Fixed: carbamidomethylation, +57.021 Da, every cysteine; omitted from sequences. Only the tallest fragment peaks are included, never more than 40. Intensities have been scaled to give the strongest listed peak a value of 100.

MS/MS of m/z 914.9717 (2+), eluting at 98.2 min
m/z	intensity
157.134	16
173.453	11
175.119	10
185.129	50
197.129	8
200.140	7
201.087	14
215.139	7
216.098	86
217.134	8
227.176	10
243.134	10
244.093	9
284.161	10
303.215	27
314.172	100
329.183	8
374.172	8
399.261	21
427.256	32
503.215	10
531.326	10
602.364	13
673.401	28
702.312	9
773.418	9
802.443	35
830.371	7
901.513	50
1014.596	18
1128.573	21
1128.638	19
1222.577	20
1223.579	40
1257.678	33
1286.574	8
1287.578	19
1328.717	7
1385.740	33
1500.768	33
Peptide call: TNIN[Deamidated]GAENIVEAAIDRK (prob. 0.99)
Mass error: -2.1 ppm; Explained intensity: 56%; Bond coverage: 13 of 16; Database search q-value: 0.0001; Species: Fusobacterium nucleatum; Stretches of unproven order: T1-N2, I14-D15, R16-K17
Peaks accounted for: 216.098 -> b2+ | 901.513 -> y8+ | 185.129 -> int(AI) | 802.443 -> y7+ | 1385.740 -> y13+ | 1500.768 -> y14+ | 1257.678 -> y11+ | 673.401 -> y6+ | 303.215 -> y2+ | 1128.638 -> y10+ | 1014.596 -> y9+ | 157.134 -> int(AI-CO) | 201.087 -> int(AE) | 602.364 -> y5+ | 531.326 -> y4+ | 244.093 -> int(EN) | 329.183 -> b3+ | 1328.717 -> y12+

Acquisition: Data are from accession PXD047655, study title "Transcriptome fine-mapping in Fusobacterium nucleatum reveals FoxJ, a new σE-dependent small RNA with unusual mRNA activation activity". Source species: Fusobacterium nucleatum subsp. nucleatum ATCC 23726. Proteolysis was carried out with trypsin. Instrument = Orbitrap Fusion; fragmentation = HCD.